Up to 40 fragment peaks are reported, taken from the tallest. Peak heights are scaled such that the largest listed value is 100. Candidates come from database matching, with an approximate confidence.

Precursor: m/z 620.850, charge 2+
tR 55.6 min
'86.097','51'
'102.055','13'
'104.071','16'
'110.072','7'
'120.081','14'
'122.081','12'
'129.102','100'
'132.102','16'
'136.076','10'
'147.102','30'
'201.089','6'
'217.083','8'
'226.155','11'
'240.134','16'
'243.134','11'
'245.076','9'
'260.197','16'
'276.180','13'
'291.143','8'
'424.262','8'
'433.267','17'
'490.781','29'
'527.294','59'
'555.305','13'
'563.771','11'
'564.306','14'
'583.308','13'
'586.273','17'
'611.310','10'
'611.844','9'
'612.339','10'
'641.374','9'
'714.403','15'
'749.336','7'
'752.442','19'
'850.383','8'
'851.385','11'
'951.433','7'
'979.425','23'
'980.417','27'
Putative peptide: RELQPKLDEL
How sure: 99%
Modified residues: none; Elemental formula: C54H93N15O18; Calculated monoisotopic mass: 1239.6823 Da; Matched intensity: 40%; Source protein: Golgin subfamily B member 1 (GOLGB1, Q14789); Stretches of unproven order: R1-Q4, P5-K6
Assigned peaks:
86.097	imm. L/I
102.055	imm. E
132.102	y1
243.134	y2-H2O
424.262	b7-H2O^2
433.267	b7^2
490.781	b8^2
527.294	b4
555.305	b9^2
583.308	internal PKLDE
611.844	precursor-H2O^2
612.339	precursor-NH3^2
714.403	y6
752.442	b6

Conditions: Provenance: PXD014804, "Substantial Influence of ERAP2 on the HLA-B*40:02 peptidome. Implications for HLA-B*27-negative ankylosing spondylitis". Species: Homo sapiens. Sample conditions: strain: HMy2.C1R transfected with HLA-B*40:02; material: B lymphoblastoid cells; extract: HLA class I-bound peptides (W6/32 immunoaffinity, acid elution). Protease: none. Recorded with HCD fragmentation (instrument: Q Exactive).